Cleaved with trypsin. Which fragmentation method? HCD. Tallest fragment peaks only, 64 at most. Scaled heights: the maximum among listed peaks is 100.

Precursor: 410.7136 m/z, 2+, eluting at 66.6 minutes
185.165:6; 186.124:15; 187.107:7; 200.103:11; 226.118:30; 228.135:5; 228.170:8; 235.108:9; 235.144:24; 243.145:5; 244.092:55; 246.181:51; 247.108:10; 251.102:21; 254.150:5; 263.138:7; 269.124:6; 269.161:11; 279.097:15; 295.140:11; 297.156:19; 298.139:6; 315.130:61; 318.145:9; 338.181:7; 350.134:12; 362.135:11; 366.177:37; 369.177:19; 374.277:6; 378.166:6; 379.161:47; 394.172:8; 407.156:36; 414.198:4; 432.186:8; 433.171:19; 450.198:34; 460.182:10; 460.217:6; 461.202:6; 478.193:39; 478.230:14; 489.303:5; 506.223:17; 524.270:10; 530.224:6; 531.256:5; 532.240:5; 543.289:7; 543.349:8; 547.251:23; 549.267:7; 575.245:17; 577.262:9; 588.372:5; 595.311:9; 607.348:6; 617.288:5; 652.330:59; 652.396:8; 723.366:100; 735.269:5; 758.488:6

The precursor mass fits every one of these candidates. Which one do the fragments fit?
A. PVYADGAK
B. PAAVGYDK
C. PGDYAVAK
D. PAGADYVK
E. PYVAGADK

PAGADYVK, listed as D.

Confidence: 98%
Peaks accounted for:
- y2+, 246.181
- y4+, 524.270
- y5+, 595.311
- y6+, 652.330
- y7+, 723.366
- b3+, 226.118
- b4+, 297.156
- b6+, 575.245
- y2-H2O+, 228.170
- b5-H2O+, 394.172
- a4+, 269.161
- a6+, 547.251
- int. AGA, 200.103
- int. GAD, 244.092
- int. AGAD, 315.130
- int. ADY, 350.134
- int. DYV, 378.166
- int. GADY, 407.156